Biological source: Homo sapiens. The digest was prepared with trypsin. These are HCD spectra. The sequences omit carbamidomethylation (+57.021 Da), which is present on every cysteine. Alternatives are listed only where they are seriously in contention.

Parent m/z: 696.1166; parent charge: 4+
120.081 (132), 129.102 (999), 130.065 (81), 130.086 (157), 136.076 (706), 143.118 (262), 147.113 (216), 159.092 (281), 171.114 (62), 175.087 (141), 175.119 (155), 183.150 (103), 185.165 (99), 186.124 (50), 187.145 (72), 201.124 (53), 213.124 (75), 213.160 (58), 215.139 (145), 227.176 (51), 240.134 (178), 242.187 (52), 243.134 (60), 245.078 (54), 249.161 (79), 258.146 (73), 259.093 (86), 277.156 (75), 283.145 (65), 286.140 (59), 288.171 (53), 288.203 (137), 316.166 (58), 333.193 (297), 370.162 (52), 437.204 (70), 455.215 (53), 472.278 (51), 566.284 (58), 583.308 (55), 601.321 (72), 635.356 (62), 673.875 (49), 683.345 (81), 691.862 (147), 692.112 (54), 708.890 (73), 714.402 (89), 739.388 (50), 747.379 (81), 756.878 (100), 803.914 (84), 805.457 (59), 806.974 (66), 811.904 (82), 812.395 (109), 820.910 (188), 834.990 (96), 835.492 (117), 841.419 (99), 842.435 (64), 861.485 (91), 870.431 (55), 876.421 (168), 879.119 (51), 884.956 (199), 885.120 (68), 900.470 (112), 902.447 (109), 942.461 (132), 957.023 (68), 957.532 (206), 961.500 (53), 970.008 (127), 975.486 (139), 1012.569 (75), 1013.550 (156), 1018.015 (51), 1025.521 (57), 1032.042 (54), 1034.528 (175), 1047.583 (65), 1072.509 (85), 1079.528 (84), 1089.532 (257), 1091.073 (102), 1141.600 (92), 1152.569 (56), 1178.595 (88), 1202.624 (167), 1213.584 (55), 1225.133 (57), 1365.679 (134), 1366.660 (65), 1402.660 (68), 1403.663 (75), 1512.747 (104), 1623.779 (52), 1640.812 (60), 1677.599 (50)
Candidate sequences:
#1 KEELTLEGIKQFYINVEREEWK - 99%
Share of listed intensity explained: 68%; Bonds covered: 18 of 21; Residues the ladder does not order: E3-L4, R18-E20
Peak annotations: {"120.081": "imm. F", "129.102": "y1-H2O", "130.086": "y1-NH3", "136.076": "imm. Y", "143.118": "int(GI-CO)", "147.113": "y1", "159.092": "imm. W", "171.114": "int(GI)", "187.145": "int(LT-CO)", "215.139": "int(LT)", "240.134": "b2-H2O", "242.187": "int(IK)", "243.134": "int(EL)", "249.161": "int(YI-CO)", "258.146": "b2", "259.093": "int(EE)", "277.156": "int(YI)", "316.166": "y2-NH3", "333.193": "y2", "370.162": "b3-NH3", "583.308": "b5-H2O", "601.321": "b5", "635.356": "b11++", "683.345": "y10++", "691.862": "precursor-NH3++++", "692.112": "precursor-NH3++++ 13C", "708.890": "b12++", "714.402": "b6", "747.379": "y5", "756.878": "y11++", "811.904": "y12-H2O++", "812.395": "y12-NH3++", "820.910": "y12++", "876.421": "y6", "879.119": "b21+++", "884.956": "y13++", "885.120": "y21+++", "900.470": "b8", "961.500": "y15-NH3++", "970.008": "y15++", "975.486": "y7", "1013.550": "b9", "1025.521": "y16-H2O++", "1034.528": "y16++", "1072.509": "y8-NH3", "1089.532": "y8", "1091.073": "y17++", "1141.600": "y18++", "1202.624": "y9", "1225.133": "b20++", "1365.679": "y10", "1512.747": "y11", "1623.779": "y12-NH3", "1640.812": "y12"}